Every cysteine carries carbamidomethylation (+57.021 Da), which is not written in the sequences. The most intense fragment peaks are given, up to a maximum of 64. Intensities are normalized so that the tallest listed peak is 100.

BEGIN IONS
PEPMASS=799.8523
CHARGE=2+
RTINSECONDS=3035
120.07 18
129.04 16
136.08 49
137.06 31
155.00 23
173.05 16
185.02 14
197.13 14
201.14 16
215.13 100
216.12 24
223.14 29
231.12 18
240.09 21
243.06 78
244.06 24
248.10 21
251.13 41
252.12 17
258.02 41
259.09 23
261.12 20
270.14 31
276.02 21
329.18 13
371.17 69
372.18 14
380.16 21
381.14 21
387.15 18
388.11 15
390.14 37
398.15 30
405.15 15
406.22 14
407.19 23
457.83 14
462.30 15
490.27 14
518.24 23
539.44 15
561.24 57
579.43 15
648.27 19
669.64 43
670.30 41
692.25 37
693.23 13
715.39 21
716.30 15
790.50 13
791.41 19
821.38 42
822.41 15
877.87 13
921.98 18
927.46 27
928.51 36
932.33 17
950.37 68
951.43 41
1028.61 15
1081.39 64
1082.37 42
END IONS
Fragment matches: 120.07 is immonium F, 136.08 is immonium Y, 155.00 is y1, 215.13 is a2, 243.06 is b2, 270.14 is y2, 371.17 is b3, 372.18 is b3 13C, 380.16 is y3-H2O, 398.15 is y3, 490.27 is a4, 518.24 is b4, 561.24 is y4, 692.25 is y5, 693.23 is y5 13C, 821.38 is y6, 822.41 is y6 13C, 932.33 is y7-H2O, 950.37 is y7, 951.43 is y7 13C, 1081.39 is y8, 1082.37 is y8 13C
Best candidate: IEQFMEEMYQDK[+8.0142] (prob. 99%)
Modified residues: a heavy SILAC label on K12
Molecular formula: C63[13C]6H103N13[15N]2O24S2
Calculated monoisotopic mass: 1597.6884 Da
Explained intensity: 49%
Bonds covered: 10 of 11
Protein: Squalene synthase ERG9 (ERG9, P29704)
Residues: 373-384
Organism: Saccharomyces cerevisiae
Order not shown by the fragments: I1-E2

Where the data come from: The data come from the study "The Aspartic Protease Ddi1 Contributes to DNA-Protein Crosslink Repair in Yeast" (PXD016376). The sample was taken from Saccharomyces cerevisiae. The study asks whether the conserved aspartic protease Ddi1 helps repair DNA-protein crosslinks in budding yeast. Chromatin from yeast lacking WSS1 and DDI1, complemented with either wild-type DDI1 or the protease-dead ddi1-D220A and treated with hydroxyurea, was compared by SILAC proteomics. Sample conditions: material: chromatin fraction. Digestion enzyme: trypsin. The peptide ions were fragmented by HCD; the mass spectrometer was Orbitrap Fusion. Fragment masses are of low resolution, good to about 0.5 m/z.